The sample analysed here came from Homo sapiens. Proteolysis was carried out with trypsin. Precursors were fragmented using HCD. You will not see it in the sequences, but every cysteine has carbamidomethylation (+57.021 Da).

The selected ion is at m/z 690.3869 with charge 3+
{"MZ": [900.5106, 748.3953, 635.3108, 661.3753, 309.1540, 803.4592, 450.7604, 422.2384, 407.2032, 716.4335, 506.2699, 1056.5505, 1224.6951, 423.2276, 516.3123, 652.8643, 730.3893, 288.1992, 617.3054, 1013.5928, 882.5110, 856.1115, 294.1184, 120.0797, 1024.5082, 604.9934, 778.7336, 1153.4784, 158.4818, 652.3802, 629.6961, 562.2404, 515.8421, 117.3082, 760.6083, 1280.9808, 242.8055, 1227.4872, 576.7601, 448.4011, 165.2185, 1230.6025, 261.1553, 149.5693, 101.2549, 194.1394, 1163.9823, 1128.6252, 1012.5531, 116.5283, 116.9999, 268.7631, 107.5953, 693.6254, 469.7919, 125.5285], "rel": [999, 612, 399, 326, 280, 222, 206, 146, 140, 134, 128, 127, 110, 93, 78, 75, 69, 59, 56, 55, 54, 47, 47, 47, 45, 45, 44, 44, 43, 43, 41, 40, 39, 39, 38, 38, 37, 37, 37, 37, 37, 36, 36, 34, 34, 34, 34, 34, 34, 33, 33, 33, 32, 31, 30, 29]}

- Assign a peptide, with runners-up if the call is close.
  (ac)-NHLVEIPPNLPSSLVELR, very high, 99%

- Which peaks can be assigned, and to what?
  y2 288.1992, b2 294.1184, b5-H2O^2 309.1540, b3 407.2032, IPPN internal 422.2384, b7^2 423.2276, y8^2 450.7604, b4 506.2699, y4 516.3123, b5-H2O 617.3054, b5 635.3108, y12-NH3^2 652.8643, y12^2 661.3753, y6 716.4335, b6-H2O 730.3893, b6 748.3953, y7 803.4592, y8 900.5106, y9 1013.5928, b9 1056.5505, y11 1224.6951

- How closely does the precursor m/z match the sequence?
  The calculated m/z comes out at 690.3845, for an error of +3.5 ppm.

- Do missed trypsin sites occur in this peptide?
  None present.